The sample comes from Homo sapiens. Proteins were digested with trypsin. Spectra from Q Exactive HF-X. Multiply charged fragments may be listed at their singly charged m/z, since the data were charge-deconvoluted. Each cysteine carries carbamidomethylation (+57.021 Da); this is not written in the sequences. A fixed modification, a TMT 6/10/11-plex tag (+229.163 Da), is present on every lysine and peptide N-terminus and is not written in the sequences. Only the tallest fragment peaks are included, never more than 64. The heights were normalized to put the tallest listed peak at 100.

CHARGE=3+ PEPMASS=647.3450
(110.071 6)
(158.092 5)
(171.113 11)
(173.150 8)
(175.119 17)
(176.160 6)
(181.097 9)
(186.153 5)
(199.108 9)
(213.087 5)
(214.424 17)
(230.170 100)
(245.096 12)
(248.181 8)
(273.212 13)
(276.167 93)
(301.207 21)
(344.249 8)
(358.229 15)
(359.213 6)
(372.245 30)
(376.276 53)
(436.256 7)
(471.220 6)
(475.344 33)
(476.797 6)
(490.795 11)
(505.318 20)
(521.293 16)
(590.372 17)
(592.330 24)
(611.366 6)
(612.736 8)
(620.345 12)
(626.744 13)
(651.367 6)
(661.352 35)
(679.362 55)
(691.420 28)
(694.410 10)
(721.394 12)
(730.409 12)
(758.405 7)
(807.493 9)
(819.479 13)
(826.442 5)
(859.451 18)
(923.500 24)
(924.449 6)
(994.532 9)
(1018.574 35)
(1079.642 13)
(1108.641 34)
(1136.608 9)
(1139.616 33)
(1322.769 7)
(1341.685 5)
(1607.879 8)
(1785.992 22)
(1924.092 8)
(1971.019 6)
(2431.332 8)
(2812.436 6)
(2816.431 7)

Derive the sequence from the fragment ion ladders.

Given a precursor m/z of 647.3450 and a charge of 3+, the neutral mass equals 1939.013 Da.

y ladder (C-terminus first), start = water + proton (19.018):
y1 376.276: +357.258 = K(+229.16)
y2 475.344: +99.068 = V
y3 590.372: +115.028 = D
y4 691.420: +101.048 = T
y5 819.479: +128.059 = Q
Going from the last y ion to the whole peptide (MH+): 1120.54 = a stretch that the mass alone does not identify

b series, read from the N-terminus, beginning at a proton (1.007):
b1 358.229: +357.222 = Q with the terminal +229.16
b2 521.293: +163.064 = Y
b3 592.330: +71.037 = A
b4 679.362: +87.032 = S

Across the two ladders, b 679.362 to the complement of y 819.479: 442.19 = a stretch that the mass alone does not identify

Partial sequence: QYAS[gap 442.19]QTDVK.

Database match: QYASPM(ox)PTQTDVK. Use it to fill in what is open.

PM(ox)PT weighs 442.189, for the gap of 442.19.
The whole peptide comes to 1939.013 Da, against 1939.013 measured.

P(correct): 0.99
Peak annotations: 230.170 cleaved tag, 358.229 b1, 376.276 y1, 475.344 y2, 521.293 b2, 590.372 y3, 592.330 b3, 651.367 a4, 661.352 b4-H2O, 679.362 b4, 691.420 y4, 758.405 b5-H2O, 819.479 y5, 859.451 b6-CH4SO